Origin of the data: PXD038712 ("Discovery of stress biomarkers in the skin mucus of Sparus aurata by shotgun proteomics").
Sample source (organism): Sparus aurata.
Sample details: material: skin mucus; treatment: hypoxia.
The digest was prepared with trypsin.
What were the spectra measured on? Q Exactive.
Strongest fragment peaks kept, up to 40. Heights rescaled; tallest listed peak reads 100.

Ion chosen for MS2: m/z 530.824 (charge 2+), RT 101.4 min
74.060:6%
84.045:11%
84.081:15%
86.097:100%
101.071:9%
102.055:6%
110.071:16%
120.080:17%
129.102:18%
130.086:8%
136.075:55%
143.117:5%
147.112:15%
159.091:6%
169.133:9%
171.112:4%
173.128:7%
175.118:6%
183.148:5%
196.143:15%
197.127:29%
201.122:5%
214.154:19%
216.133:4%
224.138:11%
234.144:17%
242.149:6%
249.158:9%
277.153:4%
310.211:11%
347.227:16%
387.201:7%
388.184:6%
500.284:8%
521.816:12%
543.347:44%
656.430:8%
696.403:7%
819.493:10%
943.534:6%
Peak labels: Imm-Q-NH3 = 84.05; Imm-K-NH3 = 84.08; Imm-L/I = 86.10; a1 = 101.07; y1-H2O = 129.10; y1-NH3 = 130.09; Imm-Y = 136.08; y1 = 147.11; internal PV-CO = 169.13; internal LS-CO = 173.13; internal PV = 197.13; internal LS = 201.12; a2 = 214.15; y2-H2O = 216.13; b2-H2O = 224.14; y2 = 234.14; b2 = 242.15; internal LY-CO = 249.16; internal LY = 277.15; internal LPV = 310.21; y3 = 347.23; b3-H2O = 387.20; b3-NH3 = 388.18; b4-H2O = 500.28; p-H2O^2 = 521.82; y5 = 543.35; y6 = 656.43; b6-H2O = 696.40; y7 = 819.49
Ranking: {"QLYLPVLSK": 0.99}
PTMs: none
Molecular formula: C51H85N11O13
Share of listed intensity explained: 84%
Protein match: Exportin-1 (XPO1, A0A671VQ77)
Position in protein: 415-423
Protein's organism: Sparus aurata